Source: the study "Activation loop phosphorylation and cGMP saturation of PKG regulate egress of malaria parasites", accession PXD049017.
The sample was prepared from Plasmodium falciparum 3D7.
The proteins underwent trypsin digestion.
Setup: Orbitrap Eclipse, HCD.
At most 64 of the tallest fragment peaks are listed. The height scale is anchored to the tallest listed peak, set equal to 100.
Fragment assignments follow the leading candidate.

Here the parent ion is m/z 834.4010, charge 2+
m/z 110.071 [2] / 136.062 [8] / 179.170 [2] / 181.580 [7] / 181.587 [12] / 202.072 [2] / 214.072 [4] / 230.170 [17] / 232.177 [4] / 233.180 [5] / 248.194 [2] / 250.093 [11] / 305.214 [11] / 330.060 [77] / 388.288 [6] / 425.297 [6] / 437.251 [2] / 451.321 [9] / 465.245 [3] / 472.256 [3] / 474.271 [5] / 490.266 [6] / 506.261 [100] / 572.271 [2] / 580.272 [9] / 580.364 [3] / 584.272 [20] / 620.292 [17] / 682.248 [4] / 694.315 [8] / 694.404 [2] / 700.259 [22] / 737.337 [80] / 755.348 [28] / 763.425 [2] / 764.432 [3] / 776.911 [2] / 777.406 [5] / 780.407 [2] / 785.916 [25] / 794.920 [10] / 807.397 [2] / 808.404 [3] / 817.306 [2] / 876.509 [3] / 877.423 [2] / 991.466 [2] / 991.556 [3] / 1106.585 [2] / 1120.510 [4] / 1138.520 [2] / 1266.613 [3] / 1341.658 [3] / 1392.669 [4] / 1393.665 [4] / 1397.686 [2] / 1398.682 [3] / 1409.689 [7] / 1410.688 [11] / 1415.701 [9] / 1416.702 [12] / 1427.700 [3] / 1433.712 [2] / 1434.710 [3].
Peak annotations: 451.32 -> y1 +K[+304.2071] | 580.36 -> y2 +E | 694.40 -> y3 +N | 465.25 -> b1 +[+304.2071]-C[+57.0215] | 580.27 -> b2 +D | 694.32 -> b3 +N | 807.40 -> b4 +I | 763.43 -> y4-H3PO4 | 876.51 -> y5-H3PO4 | 437.25 -> a1 | 305.21 -> intact tag
Rank 1: [+304.2071]-C[+57.0215]DNIS[+79.9663]NEK[+304.2071], probability 90%
Mods: a TMTpro tag on the N-terminus, carbamidomethylation on C1, phosphorylation on S5 and a TMTpro tag on K8 | Monoisotopic mass: 1666.7883 Da | Cleavages seen: 7 of 7 | Species: Plasmodium falciparum | Measured neutral mass: 1666.787 Da | Residues whose order the peaks leave open: none